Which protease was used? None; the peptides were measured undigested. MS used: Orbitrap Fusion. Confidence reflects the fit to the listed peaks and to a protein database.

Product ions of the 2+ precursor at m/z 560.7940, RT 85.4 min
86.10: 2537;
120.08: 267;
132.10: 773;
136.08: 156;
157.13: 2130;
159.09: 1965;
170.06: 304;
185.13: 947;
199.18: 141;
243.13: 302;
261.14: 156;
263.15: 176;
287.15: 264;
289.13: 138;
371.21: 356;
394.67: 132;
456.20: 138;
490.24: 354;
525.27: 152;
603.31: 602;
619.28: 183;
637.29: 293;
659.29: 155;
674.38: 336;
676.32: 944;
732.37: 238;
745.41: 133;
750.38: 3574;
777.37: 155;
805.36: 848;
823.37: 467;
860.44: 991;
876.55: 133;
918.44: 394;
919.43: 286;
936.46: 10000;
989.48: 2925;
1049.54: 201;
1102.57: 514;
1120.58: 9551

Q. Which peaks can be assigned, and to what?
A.
y(1)+: 132.10
y(2)+: 261.14
y(5)+: 603.31
y(6)+: 750.38
y(7)+: 936.46
y(8)+: 1049.54
y(8)++: 525.27
b(2)+: 185.13
b(3)+: 371.21
b(5)+: 674.38
b(6)+: 745.41
b(7)+: 860.44
b(8)+: 989.48
y(2)-H2O+: 243.13
y(6)-H2O+: 732.37
y(7)-H2O+: 918.44
y(7)-NH3+: 919.43
a(2)+: 157.13
p+: 1120.58
internal-FRAD: 490.24
L/I immonium: 86.10
F immonium: 120.08
W immonium: 159.09

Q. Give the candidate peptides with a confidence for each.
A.
1. ALWFRADEL - 99%

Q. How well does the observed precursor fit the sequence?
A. By calculation the m/z is 560.7929, which means an error of +1.9 ppm.

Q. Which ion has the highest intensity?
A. m/z 936.46 is due to y(7)+, that is, the last 7 residues (WFRADEL), charge 1+.